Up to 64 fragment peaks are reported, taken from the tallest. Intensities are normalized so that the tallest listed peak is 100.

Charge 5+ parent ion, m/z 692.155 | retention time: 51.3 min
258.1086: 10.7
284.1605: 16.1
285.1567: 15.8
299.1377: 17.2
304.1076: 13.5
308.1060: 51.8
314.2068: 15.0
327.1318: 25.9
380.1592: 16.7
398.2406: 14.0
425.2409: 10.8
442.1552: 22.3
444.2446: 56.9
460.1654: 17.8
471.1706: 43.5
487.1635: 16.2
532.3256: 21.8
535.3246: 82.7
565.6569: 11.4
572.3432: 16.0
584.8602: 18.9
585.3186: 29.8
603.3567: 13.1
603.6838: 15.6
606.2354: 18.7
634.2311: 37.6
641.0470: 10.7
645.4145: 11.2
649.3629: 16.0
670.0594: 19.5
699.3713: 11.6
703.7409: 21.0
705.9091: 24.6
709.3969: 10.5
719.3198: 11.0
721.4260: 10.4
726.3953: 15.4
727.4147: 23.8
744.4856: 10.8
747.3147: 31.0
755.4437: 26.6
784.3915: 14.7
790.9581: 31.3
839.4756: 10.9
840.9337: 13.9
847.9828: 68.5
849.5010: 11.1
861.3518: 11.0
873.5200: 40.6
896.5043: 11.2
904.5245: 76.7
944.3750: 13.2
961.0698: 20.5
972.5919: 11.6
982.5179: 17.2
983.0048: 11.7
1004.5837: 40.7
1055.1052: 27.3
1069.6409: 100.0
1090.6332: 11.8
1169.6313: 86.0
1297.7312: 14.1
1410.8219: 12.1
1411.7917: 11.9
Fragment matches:
y4	444.2446
y5 +K	572.3432
y6 +H	709.3969
y10	1169.6313
y10++	585.3186
y11 +K	1297.7312
y11++	649.3629
y12 +L	1410.8219
y12++	705.9091
y13++ +V	755.4437
y14++ +A	790.9581
y15++ +N	847.9828
y15+++	565.6569
y16++ +L	904.5245
y16+++	603.3567
y17++ +I	961.0698
y17+++	641.0470
y18++ +S	1004.5837
y18+++	670.0594
y19++ +T	1055.1052
y19+++	703.7409
y20++ +A	1090.6332
y20+++	727.4147
b2 +FC(+57.02)	308.1060
b3 +Y	471.1706
b4 +Y	634.2311
b5 +I	747.3147
b7 +GG	861.3518
y15-NH3++	839.4756
a4	606.2354
a5	719.3198
internal-DAA	258.1086
internal-NAV	285.1567
internal-YY-CO	299.1377
internal-SIL	314.2068
internal-YY	327.1318
internal-LNAV	398.2406
internal-C(+57.02)YY	487.1635
internal-PLSYHK	726.3953
First choice: FC(+57.02)YYIGGTEDAATSILNAVLKPLSYHKPAEK
Match confidence: 0.99
Not ruled out: nothing close
PTMs: carbamidomethylation on C2; Formula: C158H242N38O47S; Calculated mass: 3455.7435 Da; Explained intensity: 65%; From protein: Mesencephalic astrocyte-derived neurotrophic factor homolog (PMEA_00004725, A0AAU9WGD2); Position in protein: 72-102

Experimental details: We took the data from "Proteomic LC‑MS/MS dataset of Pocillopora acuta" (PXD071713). Sampled organism(s): Pocillopora acuta. Conditions of this sample: material: whole larvae (pool of 10); time: stage 4 settler. The sample was digested using trypsin. For these measurements the instrument was Q Exactive HF and fragmentation was done by HCD.